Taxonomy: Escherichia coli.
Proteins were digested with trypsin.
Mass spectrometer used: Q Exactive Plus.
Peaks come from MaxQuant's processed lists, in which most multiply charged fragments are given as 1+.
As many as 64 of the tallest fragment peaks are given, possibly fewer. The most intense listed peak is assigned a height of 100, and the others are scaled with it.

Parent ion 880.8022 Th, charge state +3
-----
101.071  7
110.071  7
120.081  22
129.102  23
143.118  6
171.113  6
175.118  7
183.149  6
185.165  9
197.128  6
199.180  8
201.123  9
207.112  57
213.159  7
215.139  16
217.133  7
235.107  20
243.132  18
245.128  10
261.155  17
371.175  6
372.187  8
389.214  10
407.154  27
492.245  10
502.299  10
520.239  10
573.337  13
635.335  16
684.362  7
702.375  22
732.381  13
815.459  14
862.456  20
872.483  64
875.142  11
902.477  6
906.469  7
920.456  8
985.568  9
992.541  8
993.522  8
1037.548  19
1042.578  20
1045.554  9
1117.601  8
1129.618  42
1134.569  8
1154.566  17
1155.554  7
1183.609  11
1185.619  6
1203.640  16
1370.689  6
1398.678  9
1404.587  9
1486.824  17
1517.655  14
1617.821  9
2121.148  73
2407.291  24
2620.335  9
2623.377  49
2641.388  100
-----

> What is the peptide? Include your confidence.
{"SFGDIPLVHGMPFISGIGIEALQNK": 0.99}

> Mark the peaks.
101.071  Imm-Q
110.071  Imm-H
120.081  Imm-F
129.102  y1-H2O
143.118  internal-GI-CO
171.113  internal-GI
185.165  internal-LV-CO
201.123  internal-IS
207.112  a2
213.159  internal-LV
215.139  internal-IE-CO
217.133  internal-PF-CO
235.107  b2
243.132  internal-IE
245.128  internal-PF
261.155  y2
372.187  y3-NH3
389.214  y3
407.154  b4
492.245  a5
502.299  y4
520.239  b5
573.337  y5
635.335  internal-PLVHGM
684.362  y6-H2O
702.375  y6
815.459  y7
872.483  y8
906.469  y17 2+
985.568  y9
1042.578  y10
1129.618  y11
1154.566  b11
1203.640  y23 2+
1370.689  a13
1398.678  b13
1486.824  y14
2121.148  y20

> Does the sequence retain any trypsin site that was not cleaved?
None present.

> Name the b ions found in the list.
b2, b4, b5, b11 and b13.